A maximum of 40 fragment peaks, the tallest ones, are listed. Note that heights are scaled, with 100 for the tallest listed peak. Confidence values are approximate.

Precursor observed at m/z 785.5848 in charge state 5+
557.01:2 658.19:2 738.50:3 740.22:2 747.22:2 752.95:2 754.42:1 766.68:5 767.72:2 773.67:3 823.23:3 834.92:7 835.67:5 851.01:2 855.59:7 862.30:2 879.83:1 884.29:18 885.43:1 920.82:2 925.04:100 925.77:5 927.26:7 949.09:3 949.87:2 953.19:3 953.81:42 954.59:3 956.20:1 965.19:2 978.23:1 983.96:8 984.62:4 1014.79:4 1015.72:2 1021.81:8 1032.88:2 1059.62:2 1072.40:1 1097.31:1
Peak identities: y15++ 834.92; y16++ 884.29; y26+++ 983.96; b16++ 953.81
Peptide call: IDYDELIIGLGC[Carbamidomethyl]EDK[Label:13C(6)15N(2)]YHNVPGAEEYTHSIQTLSK[Label:13C(6)15N(2)] - 0.70

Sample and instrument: The sample is from Staphylococcus aureus subsp. aureus str. Newman. The peptides come from proteins digested with trypsin. Acquired with CID fragmentation. Fragments were measured at unit resolution, so match them within 0.5 m/z.